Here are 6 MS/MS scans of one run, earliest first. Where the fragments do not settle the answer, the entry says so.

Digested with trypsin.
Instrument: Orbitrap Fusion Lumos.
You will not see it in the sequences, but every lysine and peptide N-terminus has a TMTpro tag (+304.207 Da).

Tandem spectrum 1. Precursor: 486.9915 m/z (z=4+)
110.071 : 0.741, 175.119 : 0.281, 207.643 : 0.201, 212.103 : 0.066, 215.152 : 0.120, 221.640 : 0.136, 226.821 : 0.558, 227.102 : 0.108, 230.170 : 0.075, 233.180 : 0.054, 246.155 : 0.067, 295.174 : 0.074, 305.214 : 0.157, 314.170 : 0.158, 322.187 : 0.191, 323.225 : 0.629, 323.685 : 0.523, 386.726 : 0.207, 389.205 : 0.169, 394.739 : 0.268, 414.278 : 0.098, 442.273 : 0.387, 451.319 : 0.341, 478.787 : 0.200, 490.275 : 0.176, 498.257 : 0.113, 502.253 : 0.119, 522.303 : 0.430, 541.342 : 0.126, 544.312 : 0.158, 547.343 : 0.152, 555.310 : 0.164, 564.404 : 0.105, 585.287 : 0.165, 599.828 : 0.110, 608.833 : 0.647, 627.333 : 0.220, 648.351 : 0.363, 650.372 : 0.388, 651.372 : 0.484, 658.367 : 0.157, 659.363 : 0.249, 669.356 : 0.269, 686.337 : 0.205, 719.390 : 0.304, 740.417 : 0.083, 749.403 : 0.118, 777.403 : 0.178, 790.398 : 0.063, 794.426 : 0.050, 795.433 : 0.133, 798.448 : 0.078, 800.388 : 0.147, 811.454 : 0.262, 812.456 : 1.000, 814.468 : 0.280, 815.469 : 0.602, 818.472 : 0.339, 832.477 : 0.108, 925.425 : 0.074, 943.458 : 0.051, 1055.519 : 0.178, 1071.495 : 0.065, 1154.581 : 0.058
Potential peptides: {"HFGMPEQQTSHWR": "near certain, 99%"}
Error: -0.8 ppm | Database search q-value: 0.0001 | Measured neutral mass: 1943.937 Da
Ions assigned:
110.071  Imm-H
323.685  b3^2+
442.273  b1
175.119  y1
686.337  y5
777.403  b4
389.205  b4^2+
585.287  y4
305.214  intact tag
221.640  b1^2+
502.253  b6^2+
749.403  a4
498.257  y3
414.278  a1
295.174  b2^2+
925.425  y7-NH3
1071.495  y8
Likely interfering peptide: SYNMHYLAR/3 at m/z 486.92, with y2 246.155, y4 522.303, b2 555.310, y5 659.363, b3 669.356, y6 790.398, b4 800.388

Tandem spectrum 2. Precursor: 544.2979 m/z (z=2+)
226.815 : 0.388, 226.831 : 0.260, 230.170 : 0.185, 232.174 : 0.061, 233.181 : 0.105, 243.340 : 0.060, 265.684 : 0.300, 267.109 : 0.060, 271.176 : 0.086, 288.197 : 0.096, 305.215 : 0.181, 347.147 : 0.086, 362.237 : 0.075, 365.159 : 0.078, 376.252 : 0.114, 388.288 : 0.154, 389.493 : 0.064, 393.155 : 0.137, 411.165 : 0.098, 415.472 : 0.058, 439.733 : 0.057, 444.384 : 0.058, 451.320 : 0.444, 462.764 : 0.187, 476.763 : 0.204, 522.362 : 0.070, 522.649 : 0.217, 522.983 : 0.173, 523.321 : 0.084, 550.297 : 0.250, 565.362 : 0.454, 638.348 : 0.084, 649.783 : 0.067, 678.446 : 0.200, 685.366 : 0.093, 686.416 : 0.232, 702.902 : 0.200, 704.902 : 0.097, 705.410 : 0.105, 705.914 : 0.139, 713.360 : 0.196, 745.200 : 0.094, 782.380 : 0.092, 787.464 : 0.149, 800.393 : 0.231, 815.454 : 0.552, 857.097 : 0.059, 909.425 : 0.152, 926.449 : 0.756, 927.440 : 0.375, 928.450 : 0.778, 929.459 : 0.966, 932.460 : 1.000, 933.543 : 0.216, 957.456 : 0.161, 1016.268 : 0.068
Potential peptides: {"GMGYSLR": "likely, 80%"}
Measured neutral mass: 1086.581 Da
Ions assigned:
550.297  b3
800.393  b5
713.360  b4
305.215  intact tag
685.366  a4
782.380  b5-H2O
271.176  y2-NH3
362.237  b1

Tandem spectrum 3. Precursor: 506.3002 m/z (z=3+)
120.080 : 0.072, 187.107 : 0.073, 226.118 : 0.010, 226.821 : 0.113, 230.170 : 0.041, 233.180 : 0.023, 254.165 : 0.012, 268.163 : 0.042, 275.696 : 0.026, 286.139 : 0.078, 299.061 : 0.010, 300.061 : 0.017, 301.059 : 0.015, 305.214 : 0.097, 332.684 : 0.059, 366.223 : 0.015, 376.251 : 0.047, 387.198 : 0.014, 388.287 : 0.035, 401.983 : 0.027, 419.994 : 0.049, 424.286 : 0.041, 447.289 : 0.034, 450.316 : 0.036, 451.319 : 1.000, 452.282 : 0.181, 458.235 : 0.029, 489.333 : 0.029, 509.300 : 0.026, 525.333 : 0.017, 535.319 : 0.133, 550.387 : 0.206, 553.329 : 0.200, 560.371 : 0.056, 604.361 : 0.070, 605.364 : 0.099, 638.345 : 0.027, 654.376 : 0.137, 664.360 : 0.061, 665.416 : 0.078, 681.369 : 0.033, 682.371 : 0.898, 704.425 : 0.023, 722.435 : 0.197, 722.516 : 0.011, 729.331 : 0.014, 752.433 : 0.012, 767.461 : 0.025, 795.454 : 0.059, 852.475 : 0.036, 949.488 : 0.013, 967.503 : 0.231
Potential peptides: {"FTELGDVK": "near certain, 99%"}
Error: -0.4 ppm | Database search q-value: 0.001 | Measured neutral mass: 1515.879 Da
Ions assigned:
451.319  y1
682.371  b3
967.503  b6
550.387  y2
553.329  b2
722.435  y4
452.282  b1
654.376  a3
535.319  b2-H2O
305.214  intact tag
665.416  y3
286.139  internal LGD
120.080  Imm-F
664.360  b3-H2O
795.454  b4
424.286  a1
852.475  b5
275.696  y2^2+
767.461  a4
704.425  y4-H2O
525.333  a2
949.488  b6-H2O

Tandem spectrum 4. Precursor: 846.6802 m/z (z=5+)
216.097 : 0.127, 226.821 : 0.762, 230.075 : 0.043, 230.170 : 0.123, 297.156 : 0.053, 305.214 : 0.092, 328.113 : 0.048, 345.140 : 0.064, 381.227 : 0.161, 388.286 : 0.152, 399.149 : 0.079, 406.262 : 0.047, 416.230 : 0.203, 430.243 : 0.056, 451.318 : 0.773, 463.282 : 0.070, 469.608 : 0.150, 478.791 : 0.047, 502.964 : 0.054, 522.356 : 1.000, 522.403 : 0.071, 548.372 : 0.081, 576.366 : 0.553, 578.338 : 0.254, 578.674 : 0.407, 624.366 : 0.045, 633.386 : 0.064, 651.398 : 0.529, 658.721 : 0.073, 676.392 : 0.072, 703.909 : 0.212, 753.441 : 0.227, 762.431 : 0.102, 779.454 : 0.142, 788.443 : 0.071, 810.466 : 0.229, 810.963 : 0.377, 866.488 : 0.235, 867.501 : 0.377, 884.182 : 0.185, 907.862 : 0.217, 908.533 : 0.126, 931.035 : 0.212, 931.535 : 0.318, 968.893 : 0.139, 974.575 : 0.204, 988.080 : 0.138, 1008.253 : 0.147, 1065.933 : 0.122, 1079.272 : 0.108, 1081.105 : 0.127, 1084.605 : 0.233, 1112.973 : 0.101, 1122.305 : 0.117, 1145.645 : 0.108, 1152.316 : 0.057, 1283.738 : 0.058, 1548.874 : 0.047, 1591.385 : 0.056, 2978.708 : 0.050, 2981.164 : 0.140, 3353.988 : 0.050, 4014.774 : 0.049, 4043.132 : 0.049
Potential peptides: {"TGIPDADKVNIQIADGKATVTGDGLSQEAK": "very likely, 90%"}
Error: -1.2 ppm | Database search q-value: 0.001 | Measured neutral mass: 4228.365 Da
Ions assigned:
522.356  y2
451.318  y1
576.366  b3
651.398  y3
810.963  b10^2+ 13C
931.535  b12^2+ 13C
866.488  y5
810.466  b10^2+
753.441  b9^2+
931.035  b12^2+
703.909  b8^2+
381.227  y4-H2O^2+
779.454  y4
216.097  internal SQ
762.431  y4-NH3
305.214  intact tag
548.372  a3
399.149  internal PDAD
676.392  internal ADGK
788.443  b5
463.282  b2
345.140  internal SQE
633.386  y3-H2O
406.262  b1
230.075  internal GDG

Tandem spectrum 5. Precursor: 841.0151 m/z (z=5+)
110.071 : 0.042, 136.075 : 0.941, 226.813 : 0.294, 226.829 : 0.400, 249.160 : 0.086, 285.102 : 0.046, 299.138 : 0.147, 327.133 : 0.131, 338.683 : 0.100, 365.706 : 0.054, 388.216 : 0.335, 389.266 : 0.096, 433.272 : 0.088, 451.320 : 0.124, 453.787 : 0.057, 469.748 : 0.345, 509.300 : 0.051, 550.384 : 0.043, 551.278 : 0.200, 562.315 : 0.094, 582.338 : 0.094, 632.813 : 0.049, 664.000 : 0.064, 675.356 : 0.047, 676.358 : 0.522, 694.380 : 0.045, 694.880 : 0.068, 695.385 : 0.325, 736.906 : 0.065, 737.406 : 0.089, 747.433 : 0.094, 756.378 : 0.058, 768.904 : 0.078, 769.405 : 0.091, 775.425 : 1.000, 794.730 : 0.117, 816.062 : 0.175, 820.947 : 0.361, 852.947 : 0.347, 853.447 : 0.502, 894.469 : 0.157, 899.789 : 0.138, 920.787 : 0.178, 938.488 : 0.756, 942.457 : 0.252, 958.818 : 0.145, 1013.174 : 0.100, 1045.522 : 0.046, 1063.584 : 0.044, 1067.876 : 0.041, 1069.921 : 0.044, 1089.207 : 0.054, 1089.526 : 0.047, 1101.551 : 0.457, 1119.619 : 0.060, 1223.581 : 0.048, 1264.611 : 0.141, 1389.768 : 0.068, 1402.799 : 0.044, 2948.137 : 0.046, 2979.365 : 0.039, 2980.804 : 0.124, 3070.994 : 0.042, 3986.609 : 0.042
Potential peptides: {"QENVYYYITTLNENYHM(+15.99)PAM(+15.99)PEGAEEGIRK": "very likely, 90%"}
Error: -0.9 ppm | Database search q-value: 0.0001 | Measured neutral mass: 4200.039 Da
Ions assigned:
775.425  b4
136.075  Imm-Y
938.488  b5
676.358  b3
853.447  y13^2+ 13C
1101.551  b6
820.947  y13-CH4SO^2+
852.947  y13^2+
695.385  y10^2+
299.138  internal YY-CO
1264.611  b7
327.133  internal YY
451.320  y1
389.266  y4^2+
562.315  b2
582.338  y8^2+
747.433  a4
769.405  y11^2+ 13C
737.406  y11-CH4SO^2+ 13C
433.272  b1
768.904  y11^2+
1389.768  y10
736.906  y11-CH4SO^2+
453.787  y5^2+
509.300  y6-H2O^2+
285.102  internal HM(+15.99)
110.071  Imm-H

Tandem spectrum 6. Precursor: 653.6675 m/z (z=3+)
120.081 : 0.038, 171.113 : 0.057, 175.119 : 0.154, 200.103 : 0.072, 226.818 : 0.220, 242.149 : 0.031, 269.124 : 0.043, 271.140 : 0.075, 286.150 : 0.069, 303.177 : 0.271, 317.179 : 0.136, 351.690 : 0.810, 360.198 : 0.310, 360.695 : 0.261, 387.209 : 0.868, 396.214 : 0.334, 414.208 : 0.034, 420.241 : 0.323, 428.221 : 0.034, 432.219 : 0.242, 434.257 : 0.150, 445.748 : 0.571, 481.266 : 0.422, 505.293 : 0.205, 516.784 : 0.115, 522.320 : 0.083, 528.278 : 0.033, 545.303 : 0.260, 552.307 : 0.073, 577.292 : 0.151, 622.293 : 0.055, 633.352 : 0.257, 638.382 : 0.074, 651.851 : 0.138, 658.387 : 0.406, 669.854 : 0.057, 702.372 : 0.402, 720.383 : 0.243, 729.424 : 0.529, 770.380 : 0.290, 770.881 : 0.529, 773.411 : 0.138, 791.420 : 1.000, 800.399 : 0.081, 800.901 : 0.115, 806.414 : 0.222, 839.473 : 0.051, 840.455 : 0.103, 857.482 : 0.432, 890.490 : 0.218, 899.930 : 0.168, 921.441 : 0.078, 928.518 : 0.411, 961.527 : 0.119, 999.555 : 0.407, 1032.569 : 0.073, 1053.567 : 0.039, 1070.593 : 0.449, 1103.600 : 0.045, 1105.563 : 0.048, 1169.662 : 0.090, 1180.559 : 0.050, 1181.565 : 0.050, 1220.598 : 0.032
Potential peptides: {"DYRDAIDALFDANR": "very likely, 90%"}
Error: -0.6 ppm | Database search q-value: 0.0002 | Measured neutral mass: 1957.981 Da
Ions assigned:
770.881  y13^2+ 13C
420.241  b1
360.198  y3
770.380  y13^2+
806.414  y7
175.119  y1
577.292  b7^2+
800.901  b11^2+ 13C
800.399  b11^2+
921.441  y8
622.293  y5
1105.563  y10
120.081  Imm-F
1220.598  y11
Likely interfering peptide: EAQSAVAAAQALLEQR/3 at m/z 654.03, with y2 303.177, y3 432.219, b2 505.293, y4 545.303, b3 633.352, y5 658.387, b4 720.383, y6 729.424, b5 791.420, y7 857.482, b6 890.490, y8 928.518, b7 961.527, y9 999.555, b8 1032.569, y10 1070.593, b9 1103.600, y11 1169.662